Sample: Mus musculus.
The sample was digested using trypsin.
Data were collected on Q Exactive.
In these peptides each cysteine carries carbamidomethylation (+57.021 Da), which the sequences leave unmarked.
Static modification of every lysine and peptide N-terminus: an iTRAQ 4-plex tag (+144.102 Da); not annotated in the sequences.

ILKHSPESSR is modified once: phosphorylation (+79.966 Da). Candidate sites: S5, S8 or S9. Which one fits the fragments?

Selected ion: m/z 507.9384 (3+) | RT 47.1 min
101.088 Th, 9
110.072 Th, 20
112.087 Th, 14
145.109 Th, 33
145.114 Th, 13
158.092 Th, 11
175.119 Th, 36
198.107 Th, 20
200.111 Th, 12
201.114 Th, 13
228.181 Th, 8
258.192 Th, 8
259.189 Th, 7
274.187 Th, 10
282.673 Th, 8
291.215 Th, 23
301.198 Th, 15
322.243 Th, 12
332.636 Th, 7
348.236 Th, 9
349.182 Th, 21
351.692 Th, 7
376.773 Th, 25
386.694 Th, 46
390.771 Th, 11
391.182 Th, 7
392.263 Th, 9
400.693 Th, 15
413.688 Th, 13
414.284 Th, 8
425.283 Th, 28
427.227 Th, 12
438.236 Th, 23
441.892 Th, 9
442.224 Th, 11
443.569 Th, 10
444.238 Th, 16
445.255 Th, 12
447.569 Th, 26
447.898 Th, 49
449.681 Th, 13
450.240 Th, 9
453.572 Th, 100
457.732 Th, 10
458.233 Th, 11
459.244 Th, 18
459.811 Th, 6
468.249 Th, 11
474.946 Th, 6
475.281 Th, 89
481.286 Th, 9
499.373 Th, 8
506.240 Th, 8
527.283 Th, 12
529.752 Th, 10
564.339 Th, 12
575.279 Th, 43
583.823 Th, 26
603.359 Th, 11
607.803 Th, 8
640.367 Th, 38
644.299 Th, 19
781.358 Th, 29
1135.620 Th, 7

Supporting ion data: y3 at 349.182 and y5 at 575.279. Fit: S5, not S8. When tested against y3 at 349.182 and y5 at 575.279, the placement at S5 holds and the placement at S9 does not. The modified site is S5, giving ILKHS(+79.97)PESSR.

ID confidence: 0.99
Peak labels:
immonium H	110.072
immonium R-NH3	112.087
intact tag	145.109
y1-NH3	158.092
y1	175.119
b1	258.192
b3²⁺	322.243
y3	349.182
b4²⁺	390.771
y7-H3PO4²⁺	391.182
b5-H3PO4²⁺	425.283
parent-H3PO4³⁺	475.281
y8-H3PO4²⁺	527.283
y5	575.279
y9-H3PO4²⁺	583.823
y6-H3PO4	644.299
y7-H3PO4	781.358